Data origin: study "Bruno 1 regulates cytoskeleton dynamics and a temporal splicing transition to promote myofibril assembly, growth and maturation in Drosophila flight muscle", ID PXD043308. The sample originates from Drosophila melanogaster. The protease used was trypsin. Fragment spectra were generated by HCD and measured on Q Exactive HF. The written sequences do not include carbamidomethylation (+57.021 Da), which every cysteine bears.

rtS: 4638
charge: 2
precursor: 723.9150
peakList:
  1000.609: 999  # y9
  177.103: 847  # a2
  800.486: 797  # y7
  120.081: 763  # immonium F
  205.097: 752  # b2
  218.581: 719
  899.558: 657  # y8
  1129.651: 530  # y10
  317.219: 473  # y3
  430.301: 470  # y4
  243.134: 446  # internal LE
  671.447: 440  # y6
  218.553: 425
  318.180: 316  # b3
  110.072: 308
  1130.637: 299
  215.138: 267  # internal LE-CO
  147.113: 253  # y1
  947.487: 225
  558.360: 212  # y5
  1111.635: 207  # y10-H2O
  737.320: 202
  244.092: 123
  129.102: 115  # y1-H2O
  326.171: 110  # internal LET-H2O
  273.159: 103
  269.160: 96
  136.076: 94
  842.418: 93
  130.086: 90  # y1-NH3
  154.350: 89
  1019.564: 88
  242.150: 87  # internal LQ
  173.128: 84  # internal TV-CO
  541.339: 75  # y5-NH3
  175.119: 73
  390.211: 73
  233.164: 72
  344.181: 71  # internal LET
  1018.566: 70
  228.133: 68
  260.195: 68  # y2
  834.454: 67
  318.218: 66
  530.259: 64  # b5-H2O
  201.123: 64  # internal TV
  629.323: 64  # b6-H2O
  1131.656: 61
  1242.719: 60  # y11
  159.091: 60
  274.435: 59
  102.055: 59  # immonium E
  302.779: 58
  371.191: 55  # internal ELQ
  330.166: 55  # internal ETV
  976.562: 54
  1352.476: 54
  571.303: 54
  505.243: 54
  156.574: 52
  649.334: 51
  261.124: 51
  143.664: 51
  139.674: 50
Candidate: GFLETVELQIGLK
Probability: 0.99
Modifications: none
Share of listed intensity explained: 70%
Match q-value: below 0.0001
Source protein: Large ribosomal subunit protein uL1 (RpL10Ab, Q9VTP4)
Position in protein: 27-39
Order not fixed by the main ion series: G1-F2